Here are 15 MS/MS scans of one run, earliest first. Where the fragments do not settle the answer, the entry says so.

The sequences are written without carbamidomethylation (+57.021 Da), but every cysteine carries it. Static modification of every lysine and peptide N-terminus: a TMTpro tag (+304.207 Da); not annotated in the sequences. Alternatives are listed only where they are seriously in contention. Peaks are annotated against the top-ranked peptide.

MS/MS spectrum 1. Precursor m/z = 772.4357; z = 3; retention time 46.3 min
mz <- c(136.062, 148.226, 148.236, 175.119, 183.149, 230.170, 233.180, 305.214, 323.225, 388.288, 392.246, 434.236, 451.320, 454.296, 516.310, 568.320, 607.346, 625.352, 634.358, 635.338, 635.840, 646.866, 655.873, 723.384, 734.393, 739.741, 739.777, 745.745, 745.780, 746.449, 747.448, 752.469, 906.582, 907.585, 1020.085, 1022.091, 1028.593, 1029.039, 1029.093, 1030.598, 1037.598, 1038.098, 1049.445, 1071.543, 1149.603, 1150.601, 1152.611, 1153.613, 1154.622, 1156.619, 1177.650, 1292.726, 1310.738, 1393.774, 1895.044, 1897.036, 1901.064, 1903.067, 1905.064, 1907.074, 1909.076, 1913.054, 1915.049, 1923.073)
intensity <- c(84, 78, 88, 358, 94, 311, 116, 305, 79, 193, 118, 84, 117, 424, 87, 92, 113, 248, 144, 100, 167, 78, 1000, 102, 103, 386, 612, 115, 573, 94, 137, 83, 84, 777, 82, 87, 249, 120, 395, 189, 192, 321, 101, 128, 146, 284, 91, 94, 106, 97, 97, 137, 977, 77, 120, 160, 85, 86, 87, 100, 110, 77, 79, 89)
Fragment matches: 175.12 (y1 +R), 434.24 (y4 +STA), 607.35 (y8^2+), 1310.74 (y9 +P), 655.87 (y9^2+), 392.25 (b1 +S), 1292.73 (y9-H2O), 646.87 (y9-H2O^2+), 1393.77 (y10-H3PO4), 907.59 (b3-H3PO4), 454.30 (b3-H3PO4^2+), 739.78 (precursor-H3PO4^3+), 305.21 (cleaved tag)
Proposed sequence: SKT[Phospho]PPKSYSTAR
Confidence in the match: 0.99

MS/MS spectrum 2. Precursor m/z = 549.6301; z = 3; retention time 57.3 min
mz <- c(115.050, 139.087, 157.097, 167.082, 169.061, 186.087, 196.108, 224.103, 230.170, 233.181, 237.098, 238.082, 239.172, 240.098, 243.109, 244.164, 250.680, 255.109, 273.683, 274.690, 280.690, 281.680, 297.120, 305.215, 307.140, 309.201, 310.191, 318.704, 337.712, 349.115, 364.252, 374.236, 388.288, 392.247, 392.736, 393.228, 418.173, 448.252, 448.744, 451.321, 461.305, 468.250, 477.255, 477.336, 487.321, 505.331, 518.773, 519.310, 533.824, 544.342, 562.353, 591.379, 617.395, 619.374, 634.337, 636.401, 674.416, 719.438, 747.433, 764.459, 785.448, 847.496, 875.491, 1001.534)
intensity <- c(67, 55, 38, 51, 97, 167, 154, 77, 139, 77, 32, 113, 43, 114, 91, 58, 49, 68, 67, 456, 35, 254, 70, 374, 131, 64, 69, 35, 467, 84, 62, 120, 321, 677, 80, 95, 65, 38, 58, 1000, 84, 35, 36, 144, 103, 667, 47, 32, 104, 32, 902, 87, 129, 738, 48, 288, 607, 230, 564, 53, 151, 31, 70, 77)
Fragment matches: 451.32 (y1 +K), 274.69 (y2^2+ +P), 392.25 (b1 +S), 505.33 (b2 +L), 562.35 (b3 +G), 619.37 (b4 +G), 747.43 (b5 +Q), 875.49 (b6 +Q), 617.40 (y3-H3PO4), 309.20 (y3-H3PO4^2+), 674.42 (y4-H3PO4), 337.71 (y4-H3PO4^2+), 487.32 (b2-H2O), 544.34 (b3-H2O), 1001.53 (b8-H3PO4), 364.25 (a1), 477.34 (a2), 591.38 (a4), 719.44 (a5), 847.50 (a6), 115.05 (int(GG)), 186.09 (int(GQ)), 243.11 (int(GGQ)), 305.22 (cleaved tag)
Proposed sequence: SLGGQQGS[Phospho]PK
Confidence in the match: 0.99

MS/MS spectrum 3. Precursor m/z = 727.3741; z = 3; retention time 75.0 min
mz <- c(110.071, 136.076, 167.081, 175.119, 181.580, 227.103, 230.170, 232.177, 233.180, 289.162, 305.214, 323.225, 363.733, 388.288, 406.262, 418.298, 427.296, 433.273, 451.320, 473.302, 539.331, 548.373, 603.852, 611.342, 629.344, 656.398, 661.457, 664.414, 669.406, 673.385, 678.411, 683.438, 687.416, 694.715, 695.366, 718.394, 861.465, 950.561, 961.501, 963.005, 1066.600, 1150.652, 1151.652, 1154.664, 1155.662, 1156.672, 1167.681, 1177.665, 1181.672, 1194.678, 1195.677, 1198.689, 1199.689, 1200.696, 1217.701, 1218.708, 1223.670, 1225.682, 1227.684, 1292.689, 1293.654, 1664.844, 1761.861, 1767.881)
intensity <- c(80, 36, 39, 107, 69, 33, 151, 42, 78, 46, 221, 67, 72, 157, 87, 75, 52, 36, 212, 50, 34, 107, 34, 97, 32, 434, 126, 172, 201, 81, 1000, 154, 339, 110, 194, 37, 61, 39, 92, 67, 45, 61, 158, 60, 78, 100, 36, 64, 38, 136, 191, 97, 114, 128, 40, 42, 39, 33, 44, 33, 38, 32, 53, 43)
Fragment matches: 175.12 (y1 +R), 289.16 (y2 +N), 611.34 (y7^2+), 418.30 (b1 +L), 1664.84 (y12-H3PO4), 861.47 (b6-H3PO4), 548.37 (a3), 694.72 (precursor-H3PO4^3+), 305.21 (cleaved tag)
Proposed sequence: LASTS[Phospho]DIEEKENR
Confidence in the match: 0.45
Runners-up: LAS[Phospho]TSDIEEKENR (confidence 0.25); LAST[Phospho]SDIEEKENR (confidence 0.20)

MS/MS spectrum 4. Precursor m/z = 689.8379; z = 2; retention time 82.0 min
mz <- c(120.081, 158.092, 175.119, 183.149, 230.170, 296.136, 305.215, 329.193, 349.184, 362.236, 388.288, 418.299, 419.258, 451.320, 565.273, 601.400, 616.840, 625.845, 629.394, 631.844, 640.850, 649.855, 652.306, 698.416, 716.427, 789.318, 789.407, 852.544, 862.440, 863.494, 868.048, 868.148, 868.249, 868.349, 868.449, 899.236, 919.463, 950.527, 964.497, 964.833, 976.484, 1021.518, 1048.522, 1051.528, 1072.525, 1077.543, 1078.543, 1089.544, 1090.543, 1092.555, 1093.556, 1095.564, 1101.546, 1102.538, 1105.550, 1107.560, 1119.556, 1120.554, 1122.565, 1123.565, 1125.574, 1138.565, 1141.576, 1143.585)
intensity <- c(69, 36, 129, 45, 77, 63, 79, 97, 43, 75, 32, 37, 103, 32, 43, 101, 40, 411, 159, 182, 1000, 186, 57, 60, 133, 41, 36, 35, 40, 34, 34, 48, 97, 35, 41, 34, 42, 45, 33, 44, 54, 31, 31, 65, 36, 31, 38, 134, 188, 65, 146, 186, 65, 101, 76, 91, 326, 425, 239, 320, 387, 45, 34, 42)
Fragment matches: 175.12 (y1 +R), 349.18 (y3 +SS), 362.24 (b1 +G), 419.26 (b2 +G), 629.39 (b4 +PI), 716.43 (b5 +S), 863.49 (b6 +F), 158.09 (y1-NH3), 565.27 (y5-H3PO4), 652.31 (y6-H3PO4), 862.44 (y8-H3PO4), 919.46 (y9-H3PO4), 698.42 (b5-H2O), 601.40 (a4), 640.85 (precursor-H3PO4^2+), 120.08 (imm(F)), 305.22 (cleaved tag)
Proposed sequence: GGPISFS[Phospho]SSR
Confidence in the match: 0.55
Runners-up: GGPISFSSS[Phospho]R (confidence 0.30); GGPISFSS[Phospho]SR (confidence 0.15)

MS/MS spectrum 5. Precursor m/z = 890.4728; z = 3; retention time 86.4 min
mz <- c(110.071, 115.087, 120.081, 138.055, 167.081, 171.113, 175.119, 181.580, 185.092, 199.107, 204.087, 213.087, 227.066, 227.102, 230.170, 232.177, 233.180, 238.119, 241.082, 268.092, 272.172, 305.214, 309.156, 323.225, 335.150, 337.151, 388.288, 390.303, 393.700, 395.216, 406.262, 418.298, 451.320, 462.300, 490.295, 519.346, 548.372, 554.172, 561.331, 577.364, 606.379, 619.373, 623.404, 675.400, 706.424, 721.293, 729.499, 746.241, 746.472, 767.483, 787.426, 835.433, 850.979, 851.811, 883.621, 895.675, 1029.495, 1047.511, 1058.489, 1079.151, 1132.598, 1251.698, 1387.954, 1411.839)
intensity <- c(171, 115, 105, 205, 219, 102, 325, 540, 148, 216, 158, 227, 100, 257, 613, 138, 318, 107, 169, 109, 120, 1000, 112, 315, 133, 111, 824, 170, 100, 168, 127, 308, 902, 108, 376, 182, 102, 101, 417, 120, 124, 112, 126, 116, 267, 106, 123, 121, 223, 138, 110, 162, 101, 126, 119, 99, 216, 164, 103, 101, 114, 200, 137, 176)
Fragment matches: 451.32 (y1 +K), 883.62 (y2 +K), 1411.84 (y7), 706.42 (y7^2+), 418.30 (b1 +L), 519.35 (b2 +T), 606.38 (b3 +S), 675.40 (b4-H3PO4), 835.43 (b5-H3PO4), 1047.51 (b7-H3PO4), 390.30 (a1), 305.21 (cleaved tag)
Proposed sequence: LTSS[Phospho]CPDLPSQTDKK
Confidence in the match: 0.95

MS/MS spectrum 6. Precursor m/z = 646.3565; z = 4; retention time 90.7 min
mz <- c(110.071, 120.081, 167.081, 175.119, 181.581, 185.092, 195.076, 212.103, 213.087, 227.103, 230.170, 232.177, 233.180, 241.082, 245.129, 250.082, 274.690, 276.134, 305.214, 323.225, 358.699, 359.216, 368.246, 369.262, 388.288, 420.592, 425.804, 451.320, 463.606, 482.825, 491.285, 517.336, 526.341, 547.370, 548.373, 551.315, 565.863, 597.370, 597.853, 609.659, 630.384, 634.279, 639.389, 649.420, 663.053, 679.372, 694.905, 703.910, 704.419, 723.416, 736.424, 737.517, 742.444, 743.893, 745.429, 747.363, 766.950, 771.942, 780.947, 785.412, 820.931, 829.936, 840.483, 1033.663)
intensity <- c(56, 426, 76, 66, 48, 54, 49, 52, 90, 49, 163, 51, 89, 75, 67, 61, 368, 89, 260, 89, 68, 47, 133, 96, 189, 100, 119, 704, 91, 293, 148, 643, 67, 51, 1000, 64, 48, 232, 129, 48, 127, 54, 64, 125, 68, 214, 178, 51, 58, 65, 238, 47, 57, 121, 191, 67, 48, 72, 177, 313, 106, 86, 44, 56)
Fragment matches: 451.32 (y1 +K), 548.37 (y2 +P), 274.69 (y2^2+), 649.42 (y3 +T), 737.52 (b1 +K), 369.26 (b1^2+), 425.80 (b2^2+ +L), 482.83 (b3^2+ +N), 679.37 (b6^2+ +S[Phospho]PE), 743.89 (b7^2+ +E), 829.94 (b9^2+ +TA), 1033.66 (b4-H3PO4), 517.34 (b4-H3PO4^2+), 565.86 (b5-H3PO4^2+), 630.38 (b6-H3PO4^2+), 694.91 (b7-H3PO4^2+), 745.43 (b8-H3PO4^2+), 785.41 (b8-H2O^2+), 780.95 (b9-H3PO4^2+), 820.93 (b9-H2O^2+), 227.10 (int(PE)), 276.13 (int(FQ)), 120.08 (imm(F)), 305.21 (cleaved tag)
Proposed sequence: KLNS[Phospho]PEETAFQTPK
Confidence in the match: 0.99

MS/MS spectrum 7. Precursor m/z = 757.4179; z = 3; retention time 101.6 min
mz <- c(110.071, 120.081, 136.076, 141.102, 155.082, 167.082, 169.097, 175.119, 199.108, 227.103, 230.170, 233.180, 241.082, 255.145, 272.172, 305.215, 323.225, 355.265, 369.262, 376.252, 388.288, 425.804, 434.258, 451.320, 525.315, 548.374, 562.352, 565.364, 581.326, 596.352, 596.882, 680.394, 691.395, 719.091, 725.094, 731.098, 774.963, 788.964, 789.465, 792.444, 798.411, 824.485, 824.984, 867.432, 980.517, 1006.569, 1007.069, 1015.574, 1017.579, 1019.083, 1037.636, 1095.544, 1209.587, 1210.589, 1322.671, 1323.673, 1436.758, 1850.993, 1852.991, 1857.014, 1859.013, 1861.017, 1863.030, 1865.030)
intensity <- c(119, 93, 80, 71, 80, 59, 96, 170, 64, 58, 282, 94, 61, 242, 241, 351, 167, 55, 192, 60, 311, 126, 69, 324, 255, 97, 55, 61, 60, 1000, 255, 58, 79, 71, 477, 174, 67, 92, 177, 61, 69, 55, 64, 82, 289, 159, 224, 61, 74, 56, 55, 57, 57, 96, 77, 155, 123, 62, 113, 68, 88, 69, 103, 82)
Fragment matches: 175.12 (y1 +R), 272.17 (y2 +P), 525.32 (y5 +PGV), 596.35 (y6 +A), 798.41 (y8 +SD), 369.26 (b1^2+ +K), 425.80 (b2^2+ +I), 596.88 (b5^2+ +LND), 255.15 (y2-NH3), 867.43 (y9-H3PO4), 980.52 (y10-H3PO4), 1095.54 (y11-H3PO4), 1209.59 (y12-H3PO4), 1322.67 (y13-H3PO4), 788.96 (b9-H3PO4^2+), 824.49 (b10-H3PO4^2+), 305.22 (cleaved tag), 824.98 (b10-H3PO4^2+ 13C)
Proposed sequence: KILNDLS[Phospho]SDAPGVPR
Confidence in the match: 0.95

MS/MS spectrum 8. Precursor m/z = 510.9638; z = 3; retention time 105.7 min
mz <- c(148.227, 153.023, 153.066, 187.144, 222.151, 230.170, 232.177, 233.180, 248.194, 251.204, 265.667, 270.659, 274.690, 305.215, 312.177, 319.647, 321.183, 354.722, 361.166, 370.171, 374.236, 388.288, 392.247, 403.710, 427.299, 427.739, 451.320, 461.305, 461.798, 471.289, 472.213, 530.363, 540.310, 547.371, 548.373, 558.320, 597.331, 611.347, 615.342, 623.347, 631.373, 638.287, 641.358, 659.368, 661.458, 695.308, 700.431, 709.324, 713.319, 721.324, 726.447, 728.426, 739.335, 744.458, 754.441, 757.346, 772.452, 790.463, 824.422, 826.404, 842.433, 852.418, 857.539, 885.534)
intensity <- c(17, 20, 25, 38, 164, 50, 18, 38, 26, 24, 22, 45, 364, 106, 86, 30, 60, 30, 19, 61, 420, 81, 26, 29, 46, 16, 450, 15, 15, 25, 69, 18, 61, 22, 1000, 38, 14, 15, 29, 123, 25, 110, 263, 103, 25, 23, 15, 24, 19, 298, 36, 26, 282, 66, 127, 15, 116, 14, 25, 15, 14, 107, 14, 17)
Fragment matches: 451.32 (y1 +K), 548.37 (y2 +P), 274.69 (y2^2+), 661.46 (y3 +L), 472.21 (b1 +S[Phospho]), 757.35 (b4 +PST), 530.36 (y2-H2O), 471.29 (b2-H3PO4), 558.32 (b3-H3PO4), 638.29 (b3-H2O), 659.37 (b4-H3PO4), 739.34 (b4-H2O), 772.45 (b5-H3PO4), 852.42 (b5-H2O), 885.53 (b6-H3PO4), 305.22 (cleaved tag)
Proposed sequence: S[Phospho]PSTLLPK
Confidence in the match: 0.99

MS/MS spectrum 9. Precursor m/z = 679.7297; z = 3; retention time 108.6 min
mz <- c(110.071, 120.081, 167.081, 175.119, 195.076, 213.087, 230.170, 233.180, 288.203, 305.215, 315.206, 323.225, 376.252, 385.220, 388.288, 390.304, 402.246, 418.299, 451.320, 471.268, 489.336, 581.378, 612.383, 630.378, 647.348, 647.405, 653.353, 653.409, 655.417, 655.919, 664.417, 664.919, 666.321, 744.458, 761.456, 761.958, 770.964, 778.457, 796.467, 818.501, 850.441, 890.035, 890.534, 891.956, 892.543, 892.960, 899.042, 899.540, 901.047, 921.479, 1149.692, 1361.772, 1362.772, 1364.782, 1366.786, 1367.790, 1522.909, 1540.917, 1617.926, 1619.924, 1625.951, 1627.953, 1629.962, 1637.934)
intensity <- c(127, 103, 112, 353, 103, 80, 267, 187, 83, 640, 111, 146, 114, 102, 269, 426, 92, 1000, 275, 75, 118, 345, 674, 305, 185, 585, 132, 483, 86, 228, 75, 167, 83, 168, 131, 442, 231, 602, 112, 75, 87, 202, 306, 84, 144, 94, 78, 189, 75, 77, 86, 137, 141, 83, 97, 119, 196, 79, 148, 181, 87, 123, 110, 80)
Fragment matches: 175.12 (y1 +R), 288.20 (y2 +L), 402.25 (y3 +N), 612.38 (y5 +PI), 418.30 (b1 +L), 630.38 (b3 +PD), 581.38 (b5^2+ +VK), 385.22 (y3-NH3), 778.46 (y7-H3PO4), 655.42 (y9-H3PO4^2+), 761.46 (y11-H3PO4^2+), 664.42 (b7-H3PO4^2+), 1617.93 (b9-H2O), 390.30 (a1), 647.41 (int(DVK)), 744.46 (int(PDVK)), 305.22 (cleaved tag)
Proposed sequence: LPDVKPS[Phospho]PINLR
Confidence in the match: 0.99

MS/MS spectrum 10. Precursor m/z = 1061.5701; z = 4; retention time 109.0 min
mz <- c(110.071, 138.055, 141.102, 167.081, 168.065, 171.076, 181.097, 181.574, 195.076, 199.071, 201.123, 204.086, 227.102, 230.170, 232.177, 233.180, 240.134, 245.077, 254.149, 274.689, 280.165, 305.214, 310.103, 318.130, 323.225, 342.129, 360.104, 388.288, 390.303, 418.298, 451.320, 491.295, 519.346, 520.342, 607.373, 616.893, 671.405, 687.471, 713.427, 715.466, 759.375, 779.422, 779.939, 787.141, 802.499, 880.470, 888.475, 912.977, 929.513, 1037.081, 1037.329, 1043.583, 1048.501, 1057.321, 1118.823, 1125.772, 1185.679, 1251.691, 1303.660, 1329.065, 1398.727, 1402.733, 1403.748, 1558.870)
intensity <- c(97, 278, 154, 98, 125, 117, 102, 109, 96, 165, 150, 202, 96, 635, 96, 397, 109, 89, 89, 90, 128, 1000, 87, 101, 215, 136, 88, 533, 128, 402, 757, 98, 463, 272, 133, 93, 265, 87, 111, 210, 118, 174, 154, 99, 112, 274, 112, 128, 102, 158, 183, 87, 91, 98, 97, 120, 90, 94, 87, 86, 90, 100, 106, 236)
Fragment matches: 451.32 (y1 +K), 671.41 (y3 +GY), 1558.87 (y8), 779.94 (y8^2+), 418.30 (b1 +L), 519.35 (b2 +T), 715.47 (b4 +PV), 802.50 (b5 +S), 1185.68 (b9-H3PO4), 390.30 (a1), 687.47 (a4), 1037.08 (precursor-H3PO4^4+), 888.48 (int(PQDKD)), 305.21 (cleaved tag), 1037.33 (precursor-H3PO4^4+ 13C)
Proposed sequence: LTPVSLSNS[Phospho]PIKGADCQEVPQDKDGYK
Confidence in the match: 0.60
Runners-up: LTPVSLS[Phospho]NSPIKGADCQEVPQDKDGYK (confidence 0.25)

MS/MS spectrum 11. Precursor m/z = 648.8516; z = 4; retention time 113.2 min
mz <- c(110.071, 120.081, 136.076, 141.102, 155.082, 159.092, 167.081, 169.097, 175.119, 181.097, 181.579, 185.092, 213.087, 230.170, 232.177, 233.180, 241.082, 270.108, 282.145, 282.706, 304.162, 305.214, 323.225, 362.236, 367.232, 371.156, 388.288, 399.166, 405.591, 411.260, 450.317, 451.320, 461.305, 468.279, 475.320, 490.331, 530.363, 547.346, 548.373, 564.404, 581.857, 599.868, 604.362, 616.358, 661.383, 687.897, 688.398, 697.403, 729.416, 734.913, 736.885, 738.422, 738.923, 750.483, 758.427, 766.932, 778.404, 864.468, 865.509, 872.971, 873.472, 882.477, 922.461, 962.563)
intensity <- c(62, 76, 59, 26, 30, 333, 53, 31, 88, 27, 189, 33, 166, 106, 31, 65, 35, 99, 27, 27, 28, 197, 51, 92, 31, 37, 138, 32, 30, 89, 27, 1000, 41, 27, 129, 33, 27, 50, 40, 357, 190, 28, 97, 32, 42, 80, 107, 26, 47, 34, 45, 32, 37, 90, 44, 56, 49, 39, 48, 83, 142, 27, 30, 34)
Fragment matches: 451.32 (y1 +K), 564.40 (y2 +L), 282.71 (y2^2+), 750.48 (y3 +W), 865.51 (y4 +D), 962.56 (y5 +P), 362.24 (b1 +G), 475.32 (b2 +L), 604.36 (b3 +E), 661.38 (b4 +G), 547.35 (b5^2+ +K), 736.89 (b8^2+ +S[Phospho]PD), 367.23 (y3-NH3^2+), 581.86 (b6-H3PO4^2+), 687.90 (b8-H3PO4^2+), 738.42 (b9-H3PO4^2+), 778.40 (b9-H2O^2+), 766.93 (b10-H3PO4^2+), 872.97 (b12-H3PO4^2+), 155.08 (int(GP)), 185.09 (int(PD-CO)), 213.09 (int(PD)), 270.11 (int(GPD)), 371.16 (int(PDTG)), 399.17 (int(PDW)), 490.33 (int(GK)), 159.09 (imm(W)), 305.21 (cleaved tag), 688.40 (b8-H3PO4^2+ 13C), 738.92 (b9-H3PO4^2+ 13C), 873.47 (b12-H3PO4^2+ 13C)
Proposed sequence: GLEGKS[Phospho]PDTGPDWLK
Confidence in the match: 0.99

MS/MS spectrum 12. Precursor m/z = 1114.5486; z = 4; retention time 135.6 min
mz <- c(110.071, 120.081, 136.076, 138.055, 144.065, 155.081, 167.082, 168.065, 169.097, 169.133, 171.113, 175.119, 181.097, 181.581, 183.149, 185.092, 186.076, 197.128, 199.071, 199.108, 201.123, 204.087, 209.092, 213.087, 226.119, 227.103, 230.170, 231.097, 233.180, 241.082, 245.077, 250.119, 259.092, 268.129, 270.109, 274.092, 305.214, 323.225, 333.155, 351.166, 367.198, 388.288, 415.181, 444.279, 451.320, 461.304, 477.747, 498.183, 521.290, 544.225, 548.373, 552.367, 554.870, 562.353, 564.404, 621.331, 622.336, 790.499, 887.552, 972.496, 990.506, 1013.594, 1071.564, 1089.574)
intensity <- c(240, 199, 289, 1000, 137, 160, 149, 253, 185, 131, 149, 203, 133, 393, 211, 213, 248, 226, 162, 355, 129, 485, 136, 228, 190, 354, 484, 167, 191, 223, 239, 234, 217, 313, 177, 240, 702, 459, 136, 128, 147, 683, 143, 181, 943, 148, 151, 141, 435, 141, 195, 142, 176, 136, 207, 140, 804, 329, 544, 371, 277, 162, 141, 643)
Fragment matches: 451.32 (y1 +K), 564.40 (y2 +L), 790.50 (y4 +PE), 887.55 (y5 +P), 444.28 (y5^2+), 521.29 (b2 +TD), 622.34 (b3 +T), 990.51 (b7), 1089.57 (b8 +V), 1013.59 (y7-H3PO4), 972.50 (b7-H2O), 1071.56 (b8-H2O), 270.11 (int(PGD)), 415.18 (int(PSTE)), 544.23 (int(PSTEE)), 305.21 (cleaved tag)
Proposed sequence: TDTPPSSVPTSVISTPSTEEIQSETPGDAQGS[Phospho]PPELK
Confidence in the match: 0.70

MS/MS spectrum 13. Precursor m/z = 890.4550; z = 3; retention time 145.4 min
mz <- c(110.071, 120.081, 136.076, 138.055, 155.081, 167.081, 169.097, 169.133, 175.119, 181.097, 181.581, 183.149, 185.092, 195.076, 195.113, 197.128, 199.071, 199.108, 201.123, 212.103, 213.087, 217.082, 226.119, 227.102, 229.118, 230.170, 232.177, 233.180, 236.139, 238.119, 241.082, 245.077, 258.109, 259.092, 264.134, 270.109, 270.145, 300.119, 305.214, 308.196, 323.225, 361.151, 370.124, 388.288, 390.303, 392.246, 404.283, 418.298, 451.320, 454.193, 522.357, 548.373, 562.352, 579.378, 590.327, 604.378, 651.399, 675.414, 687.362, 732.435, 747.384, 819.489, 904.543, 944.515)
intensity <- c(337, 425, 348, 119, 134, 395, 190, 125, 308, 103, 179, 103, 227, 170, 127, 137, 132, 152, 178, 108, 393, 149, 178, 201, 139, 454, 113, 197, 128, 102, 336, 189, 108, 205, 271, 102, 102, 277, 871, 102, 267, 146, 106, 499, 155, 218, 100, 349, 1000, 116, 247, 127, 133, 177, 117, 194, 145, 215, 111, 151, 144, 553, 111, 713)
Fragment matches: 451.32 (y1 +K), 522.36 (y2 +A), 651.40 (y3 +E), 819.49 (y5 +PA), 418.30 (b1 +L), 604.38 (b2 +W), 675.41 (b3 +A), 732.44 (b4 +G), 944.52 (b6 +PD), 390.30 (a1), 226.12 (int(AGP)), 270.11 (int(GPD)), 305.21 (cleaved tag)
Proposed sequence: LWAGPDPS[Phospho]PPSLTM[Oxidation]PAEAK
Confidence in the match: 0.80
Runners-up: LWAGPDPSPPSLT[Phospho]M[Oxidation]PAEAK (confidence 0.10); LWAGPDPSPPS[Phospho]LTM[Oxidation]PAEAK (confidence 0.10)

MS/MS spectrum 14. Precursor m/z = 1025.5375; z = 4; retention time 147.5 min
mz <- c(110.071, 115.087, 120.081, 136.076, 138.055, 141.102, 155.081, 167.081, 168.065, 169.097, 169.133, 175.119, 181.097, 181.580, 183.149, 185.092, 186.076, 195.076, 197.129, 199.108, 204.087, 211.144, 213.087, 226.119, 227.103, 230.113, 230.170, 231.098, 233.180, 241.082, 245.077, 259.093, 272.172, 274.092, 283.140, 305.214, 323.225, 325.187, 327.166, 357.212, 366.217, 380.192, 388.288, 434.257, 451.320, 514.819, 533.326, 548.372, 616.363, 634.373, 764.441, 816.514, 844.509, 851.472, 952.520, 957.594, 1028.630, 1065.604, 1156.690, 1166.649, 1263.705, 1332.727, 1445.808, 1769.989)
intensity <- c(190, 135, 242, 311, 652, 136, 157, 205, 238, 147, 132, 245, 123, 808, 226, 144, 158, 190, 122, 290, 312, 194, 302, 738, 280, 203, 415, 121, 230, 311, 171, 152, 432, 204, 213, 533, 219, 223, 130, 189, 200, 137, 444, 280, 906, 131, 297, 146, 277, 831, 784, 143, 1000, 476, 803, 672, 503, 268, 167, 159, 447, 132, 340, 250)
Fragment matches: 175.12 (y1 +R), 272.17 (y2 +P), 764.44 (y7), 851.47 (y8 +S), 952.52 (y9 +T), 1065.60 (y10 +I), 1166.65 (y11 +T), 1263.71 (y12 +P), 434.26 (b1 +E), 533.33 (b2 +V), 634.37 (b3 +T), 844.51 (b5 +PI), 957.59 (b6 +L), 1028.63 (b7 +A), 1156.69 (b8 +Q), 1332.73 (y13-H3PO4), 1445.81 (y14-H3PO4), 1769.99 (y17-H3PO4), 616.36 (b3-H2O), 816.51 (a5), 155.08 (int(GP)), 167.08 (int(SP-H2O)), 181.10 (int(TP-H2O)), 183.15 (int(PI-CO)), 185.09 (int(SP)), 199.11 (int(TP)), 211.14 (int(PI)), 226.12 (int(PQ)), 230.11 (int(QT)), 283.14 (int(GPQ)), 325.19 (int(PQV)), 327.17 (int(PQT)), 380.19 (int(PPNA)), 305.21 (cleaved tag)
Proposed sequence: EVTPILAQTQSSGPQTSTTPQVLS[Phospho]PTITSPPNALPR
Confidence in the match: 0.98

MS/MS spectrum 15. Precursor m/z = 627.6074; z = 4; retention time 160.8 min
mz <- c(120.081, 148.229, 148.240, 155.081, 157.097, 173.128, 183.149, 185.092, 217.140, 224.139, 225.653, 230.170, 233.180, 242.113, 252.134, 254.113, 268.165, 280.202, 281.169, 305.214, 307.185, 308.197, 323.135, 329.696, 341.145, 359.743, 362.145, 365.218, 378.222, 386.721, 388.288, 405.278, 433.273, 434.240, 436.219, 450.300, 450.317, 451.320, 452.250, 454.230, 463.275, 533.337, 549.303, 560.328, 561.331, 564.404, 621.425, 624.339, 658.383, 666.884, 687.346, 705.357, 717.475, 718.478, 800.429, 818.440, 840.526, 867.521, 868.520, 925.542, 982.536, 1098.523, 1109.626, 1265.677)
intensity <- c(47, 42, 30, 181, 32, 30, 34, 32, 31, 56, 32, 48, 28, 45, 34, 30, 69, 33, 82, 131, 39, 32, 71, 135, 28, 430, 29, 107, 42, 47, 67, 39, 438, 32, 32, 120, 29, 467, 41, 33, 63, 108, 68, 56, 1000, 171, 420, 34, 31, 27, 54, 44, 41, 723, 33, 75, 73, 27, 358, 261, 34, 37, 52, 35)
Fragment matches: 451.32 (y1 +K), 564.40 (y2 +L), 621.43 (y3 +G), 718.48 (y4 +P), 359.74 (y4^2+), 433.27 (b1 +Q), 561.33 (b2 +Q), 658.38 (b3 +P), 868.52 (b5 +PL), 925.54 (b6 +G), 1109.63 (b8 +PS), 1265.68 (b10-H2O), 405.28 (a1), 533.34 (a2), 840.53 (a5), 155.08 (int(GP)), 157.10 (int(PS-CO)), 185.09 (int(PS)), 242.11 (int(GPS)), 268.17 (int(PLG)), 308.20 (int(PPL)), 365.22 (int(PPLG)), 452.25 (int(PLGPS)), 549.30 (int(PPLGPS)), 305.21 (cleaved tag)
Proposed sequence: QQPPLGPSSSLLS[Phospho]LPGLK
Confidence in the match: 0.40
Runners-up: QQPPLGPSSS[Phospho]LLSLPGLK (confidence 0.30); QQPPLGPSS[Phospho]SLLSLPGLK (confidence 0.25)

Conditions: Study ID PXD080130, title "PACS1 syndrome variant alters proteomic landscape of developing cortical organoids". The sample is from Homo sapiens. The enzyme used for digestion was trypsin. Instrument: Orbitrap Fusion Lumos, HCD.